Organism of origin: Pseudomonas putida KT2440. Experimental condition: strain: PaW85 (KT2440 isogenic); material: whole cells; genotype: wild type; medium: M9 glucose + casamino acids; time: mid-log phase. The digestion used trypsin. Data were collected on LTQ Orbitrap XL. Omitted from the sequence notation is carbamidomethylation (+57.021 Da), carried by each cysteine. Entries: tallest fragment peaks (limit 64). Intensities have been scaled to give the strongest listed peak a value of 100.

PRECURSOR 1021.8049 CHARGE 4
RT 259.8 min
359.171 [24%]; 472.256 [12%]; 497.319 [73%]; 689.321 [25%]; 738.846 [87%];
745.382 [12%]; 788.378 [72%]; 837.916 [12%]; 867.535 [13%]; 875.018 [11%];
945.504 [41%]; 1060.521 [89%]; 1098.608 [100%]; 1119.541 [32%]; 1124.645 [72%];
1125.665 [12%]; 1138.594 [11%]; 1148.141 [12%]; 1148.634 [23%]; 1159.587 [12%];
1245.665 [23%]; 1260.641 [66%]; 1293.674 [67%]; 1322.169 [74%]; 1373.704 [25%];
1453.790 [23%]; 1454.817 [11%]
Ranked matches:
#1 VVCLFDTERGPMAVVLVGAM(ox)IVASVETVWAGLVTPPKR (0.60)
Neutral mass: 4083.190 Da
Peak identities:
497.319	y4
867.535	y8
1124.645	y10
1453.790	y13
359.171	b3
472.256	b4
738.846	b13++
788.378	b14++
837.916	b15++
Looks chimeric with: GLAQVSMEFGVPVAFGVLTVDSIEQAIER (3+), giving y6 745.382, y9 1060.521, b11 1119.541, y10 1159.587, y11 1260.641